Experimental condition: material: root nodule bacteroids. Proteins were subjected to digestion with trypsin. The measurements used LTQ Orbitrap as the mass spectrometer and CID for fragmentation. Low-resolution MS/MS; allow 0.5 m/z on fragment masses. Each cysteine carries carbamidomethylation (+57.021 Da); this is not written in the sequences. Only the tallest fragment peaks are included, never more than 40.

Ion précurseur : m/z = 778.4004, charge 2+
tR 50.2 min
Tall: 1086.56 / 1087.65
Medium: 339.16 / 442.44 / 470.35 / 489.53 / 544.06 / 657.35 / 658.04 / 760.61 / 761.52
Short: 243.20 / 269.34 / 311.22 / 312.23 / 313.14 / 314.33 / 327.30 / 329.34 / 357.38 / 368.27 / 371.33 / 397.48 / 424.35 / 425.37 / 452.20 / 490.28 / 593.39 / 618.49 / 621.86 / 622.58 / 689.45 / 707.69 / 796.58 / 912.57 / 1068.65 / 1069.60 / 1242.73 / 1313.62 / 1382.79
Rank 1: LEAGVPNDAAEWKR (high, 99%)
Formula: C68H106N20O22; Calculated mass: 1554.7791 Da; Precursor error: +4.6 ppm; Share of listed intensity explained: 82%
Explained peaks:
y3	489.53
y4	618.49
y5	689.45
y6	760.61
y9	1086.56
y9 2+	544.06
y11	1242.73
y11 2+	621.86
y12	1313.62
y12 2+	657.35
b5	470.35
y9-H2O	1068.65
y9-NH3	1069.60
b5-H2O	452.20
a5	442.44
y6 13C	761.52
y9 13C	1087.65